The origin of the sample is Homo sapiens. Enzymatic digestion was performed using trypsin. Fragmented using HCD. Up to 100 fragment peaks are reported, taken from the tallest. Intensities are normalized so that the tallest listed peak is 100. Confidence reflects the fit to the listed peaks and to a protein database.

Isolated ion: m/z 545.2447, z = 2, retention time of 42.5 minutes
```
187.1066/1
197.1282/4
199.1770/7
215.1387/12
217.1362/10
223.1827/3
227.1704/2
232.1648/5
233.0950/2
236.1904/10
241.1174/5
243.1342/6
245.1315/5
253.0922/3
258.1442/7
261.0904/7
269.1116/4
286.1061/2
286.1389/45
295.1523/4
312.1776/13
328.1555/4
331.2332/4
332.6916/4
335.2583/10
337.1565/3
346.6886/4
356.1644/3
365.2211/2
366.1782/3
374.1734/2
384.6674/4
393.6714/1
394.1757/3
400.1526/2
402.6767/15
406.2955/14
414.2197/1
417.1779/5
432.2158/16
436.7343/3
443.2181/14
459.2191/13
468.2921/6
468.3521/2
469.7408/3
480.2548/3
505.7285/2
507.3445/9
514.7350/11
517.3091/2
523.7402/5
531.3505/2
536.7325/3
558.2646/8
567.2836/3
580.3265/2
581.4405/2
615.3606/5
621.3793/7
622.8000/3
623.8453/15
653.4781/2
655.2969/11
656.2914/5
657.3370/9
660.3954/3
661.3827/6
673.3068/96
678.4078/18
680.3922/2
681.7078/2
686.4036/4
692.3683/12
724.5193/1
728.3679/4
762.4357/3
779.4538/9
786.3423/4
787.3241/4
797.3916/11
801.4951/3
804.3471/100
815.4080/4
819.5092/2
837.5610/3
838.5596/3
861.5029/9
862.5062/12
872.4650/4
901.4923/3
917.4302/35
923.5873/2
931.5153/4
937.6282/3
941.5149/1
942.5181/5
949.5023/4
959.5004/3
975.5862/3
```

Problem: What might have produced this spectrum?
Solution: [Carbamyl]-ELMETMHR (98%)

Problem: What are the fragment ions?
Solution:
| m/z | ion |
|---|---|
| 217.1362 | internal LM-CO |
| 233.0950 | internal TM |
| 245.1315 | internal LM |
| 258.1442 | a2 |
| 261.0904 | internal ME |
| 286.1389 | b2 |
| 295.1523 | y2-NH3 |
| 312.1776 | y2 |
| 328.1555 | y5-H2O^2 |
| 337.1565 | y5^2 |
| 356.1644 | internal LME-H2O |
| 374.1734 | internal LME |
| 393.6714 | y6-H2O^2 |
| 402.6767 | y6^2 |
| 417.1779 | b3 |
| 443.2181 | y3 |
| 459.2191 | y7^2 |
| 536.7325 | prec-NH3^2 |
| 655.2969 | y5-H2O |
| 673.3068 | y5 |
| 786.3423 | y6-H2O |
| 787.3241 | y6-NH3 |
| 804.3471 | y6 |
| 917.4302 | y7 |

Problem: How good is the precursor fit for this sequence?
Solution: Compared with the calculated m/z (545.2444), the error amounts to +0.5 ppm.

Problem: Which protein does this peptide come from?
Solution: Vacuolar protein sorting-associated protein 28 homolog (VPS28, Q9UK41), residues 159 to 166.

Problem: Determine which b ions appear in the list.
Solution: b2 and b3.